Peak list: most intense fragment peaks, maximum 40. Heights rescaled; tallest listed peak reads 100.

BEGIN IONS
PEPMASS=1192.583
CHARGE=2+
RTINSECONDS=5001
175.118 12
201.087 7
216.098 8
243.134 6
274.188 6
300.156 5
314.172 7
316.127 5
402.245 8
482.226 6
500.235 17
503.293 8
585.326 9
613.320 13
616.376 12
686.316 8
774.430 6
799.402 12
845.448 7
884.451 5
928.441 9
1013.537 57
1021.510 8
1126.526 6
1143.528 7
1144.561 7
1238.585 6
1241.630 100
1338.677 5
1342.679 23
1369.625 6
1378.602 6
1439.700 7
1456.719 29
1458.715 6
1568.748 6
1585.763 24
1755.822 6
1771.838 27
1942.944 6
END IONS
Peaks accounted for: 175.118 [y(1)], 274.188 [y(2)], 402.245 [y(3)], 503.293 [y(4)], 616.376 [y(5)], 845.448 [y(7)], 1013.537 [y(9)], 1241.630 [y(11)], 1342.679 [y(12)], 1456.719 [y(13)], 1585.763 [y(14)], 1771.838 [y(15)], 201.087 [b(2)], 314.172 [b(3)], 500.235 [b(5)], 613.320 [b(6)], 799.402 [b(7)], 928.441 [b(8)], 1143.528 [b(10)], 1439.700 [y(13)-NH3], 1568.748 [y(14)-NH3], 482.226 [b(5)-H2O], 585.326 [a(6)], 216.098 [int(NT)], 243.134 [int(EI)], 300.156 [int(IEG)], 316.127 [int(WE)]
Possible peptides:
1) AEIEGLWENTPMPANDLTQVR: 0.99
Modified residues: none
Formula: C103H162N28O35S
Monoisotopic mass: 2383.1478 Da
Intensity explained: 85%
Bond coverage: 15 of 20
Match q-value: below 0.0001
From protein: Extracellular solute-binding protein, family 5 (Pden_0810, A1B078)
Location: 466-486
Neutral mass: 2383.151 Da

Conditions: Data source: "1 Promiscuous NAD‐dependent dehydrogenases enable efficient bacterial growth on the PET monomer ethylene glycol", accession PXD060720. Taxon: Paracoccus denitrificans SD1. Sample conditions: material: cells. The peptides result from digestion with trypsin. Spectra were acquired by HCD fragmentation; the instrument was Orbitrap Exploris 480.